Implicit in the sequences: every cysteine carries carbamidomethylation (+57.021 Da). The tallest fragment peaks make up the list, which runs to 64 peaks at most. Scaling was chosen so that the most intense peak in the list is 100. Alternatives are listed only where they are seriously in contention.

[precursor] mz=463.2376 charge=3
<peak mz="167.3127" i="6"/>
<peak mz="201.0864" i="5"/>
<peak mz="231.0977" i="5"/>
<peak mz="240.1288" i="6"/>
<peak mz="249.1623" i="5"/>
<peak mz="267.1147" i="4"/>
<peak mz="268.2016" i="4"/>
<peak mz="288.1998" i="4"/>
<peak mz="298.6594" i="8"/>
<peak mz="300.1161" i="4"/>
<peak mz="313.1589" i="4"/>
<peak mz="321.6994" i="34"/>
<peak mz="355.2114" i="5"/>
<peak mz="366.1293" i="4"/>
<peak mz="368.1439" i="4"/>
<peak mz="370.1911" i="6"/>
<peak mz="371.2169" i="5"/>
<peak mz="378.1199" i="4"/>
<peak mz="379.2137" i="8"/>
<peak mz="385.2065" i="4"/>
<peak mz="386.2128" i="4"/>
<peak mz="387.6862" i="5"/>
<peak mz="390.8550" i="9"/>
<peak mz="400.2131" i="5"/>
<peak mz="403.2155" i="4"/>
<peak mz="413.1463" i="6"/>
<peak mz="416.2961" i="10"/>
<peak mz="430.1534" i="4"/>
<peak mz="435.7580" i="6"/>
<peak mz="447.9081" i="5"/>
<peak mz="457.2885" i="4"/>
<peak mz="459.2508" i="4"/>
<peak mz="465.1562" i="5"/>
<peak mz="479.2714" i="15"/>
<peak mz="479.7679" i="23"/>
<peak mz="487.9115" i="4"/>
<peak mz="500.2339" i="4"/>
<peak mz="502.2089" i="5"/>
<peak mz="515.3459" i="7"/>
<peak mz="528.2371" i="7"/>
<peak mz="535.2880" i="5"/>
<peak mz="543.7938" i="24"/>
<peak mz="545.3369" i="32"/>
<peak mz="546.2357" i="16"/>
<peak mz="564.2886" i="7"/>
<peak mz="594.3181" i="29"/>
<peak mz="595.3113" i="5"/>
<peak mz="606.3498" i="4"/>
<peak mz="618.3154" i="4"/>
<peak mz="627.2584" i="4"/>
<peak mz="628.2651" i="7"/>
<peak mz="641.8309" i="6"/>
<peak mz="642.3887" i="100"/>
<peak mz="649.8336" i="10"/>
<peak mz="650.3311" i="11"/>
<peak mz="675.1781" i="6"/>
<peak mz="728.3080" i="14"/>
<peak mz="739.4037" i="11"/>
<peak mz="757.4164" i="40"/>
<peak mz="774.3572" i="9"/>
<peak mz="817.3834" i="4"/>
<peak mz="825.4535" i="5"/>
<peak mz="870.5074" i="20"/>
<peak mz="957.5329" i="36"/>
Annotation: 288.1998 -> y2 +LR; 416.2961 -> y3 +K; 545.3369 -> y4 +E; 642.3887 -> y5 +P; 321.6994 -> y5 2+; 757.4164 -> y6 +D; 379.2137 -> y6 2+; 870.5074 -> y7 +I; 435.7580 -> y7 2+; 957.5329 -> y8 +S; 479.2714 -> y8 2+; 543.7938 -> y9 2+ +E; 594.3181 -> y10 2+ +T; 201.0864 -> b2 +AE; 739.4037 -> y6-H2O; 535.2880 -> y9-NH3 2+; 649.8336 -> y11-H2O 2+; 650.3311 -> y11-NH3 2+; 728.3080 -> b7-H2O; 231.0977 -> ET internal
Peptide call: AETESIDPEKLR - high
Mods: none
Calculated mass: 1386.6991 Da
Explained intensity: 62%
Bonds covered: 9 of 11
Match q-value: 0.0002
Species: Mycobacterium phage

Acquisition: Species sampled: Mycobacterium phage Bxb1. Sample conditions: material: purified phage particles; extract: SDS lysate, S-trap tryptic digest. Peptides were produced with trypsin as the protease. Tandem mass spectra were obtained on timsTOF Pro 2.